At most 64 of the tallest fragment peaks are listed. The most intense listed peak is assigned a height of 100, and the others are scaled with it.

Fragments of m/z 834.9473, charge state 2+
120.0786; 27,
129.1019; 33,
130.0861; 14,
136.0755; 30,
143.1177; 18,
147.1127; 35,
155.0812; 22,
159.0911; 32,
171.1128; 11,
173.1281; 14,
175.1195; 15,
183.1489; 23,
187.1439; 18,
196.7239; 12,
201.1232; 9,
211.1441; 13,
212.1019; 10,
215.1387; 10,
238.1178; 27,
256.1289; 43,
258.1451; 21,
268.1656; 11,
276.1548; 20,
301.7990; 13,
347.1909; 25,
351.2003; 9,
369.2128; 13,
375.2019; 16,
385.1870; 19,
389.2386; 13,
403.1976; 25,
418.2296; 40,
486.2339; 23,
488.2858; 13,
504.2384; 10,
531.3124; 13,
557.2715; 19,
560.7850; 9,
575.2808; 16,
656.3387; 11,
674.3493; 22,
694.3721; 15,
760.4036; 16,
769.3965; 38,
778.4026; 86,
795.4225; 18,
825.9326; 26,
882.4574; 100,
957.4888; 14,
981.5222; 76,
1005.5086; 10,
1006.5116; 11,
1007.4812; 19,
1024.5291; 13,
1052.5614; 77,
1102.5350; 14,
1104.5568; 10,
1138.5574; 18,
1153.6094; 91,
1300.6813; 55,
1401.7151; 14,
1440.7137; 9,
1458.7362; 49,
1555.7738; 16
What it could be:
#1 IPGTFTAVSTYLAAEK | near certain
Elemental formula: C77H121N17O24
Calculated mass: 1667.8770 Da
Matched intensity: 72%
Backbone bonds with an ion: 15 of 15
Taxon: Sordaria macrospora
Measured neutral mass: 1667.880 Da
Residues whose order the peaks leave open: none
Assigned peaks:
120.0786: imm. F
129.1019: y1-H2O
130.0861: y1-NH3
136.0755: imm. Y
143.1177: internal-AV-CO
147.1127: y1
155.0812: internal-PG
171.1128: internal-AV
183.1489: a2
211.1441: b2
238.1178: internal-PGT-H2O
256.1289: internal-PGT
258.1451: y2-H2O
268.1656: b3
276.1548: y2
347.1909: y3
351.2003: b4-H2O
369.2128: b4
403.1976: internal-PGTF
418.2296: y4
531.3124: y5
575.2808: internal-PGTFTA
694.3721: y6
769.3965: y15-H2O++
778.4026: y15++
795.4225: y7
825.9326: prec-H2O++
882.4574: y8
981.5222: y9
1052.5614: y10
1153.6094: y11
1300.6813: y12
1401.7151: y13
1458.7362: y14

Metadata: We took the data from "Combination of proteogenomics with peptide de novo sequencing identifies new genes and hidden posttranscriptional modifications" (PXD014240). Sample from Sordaria macrospora. Experimental condition: strain: R19027 (wild type); genotype: wild type; genome: PRJNA391581; material: mycelium; time: 7 days; medium: BMM liquid medium; method: trypsin digestion, pH 8. Protein digestion was performed with trypsin.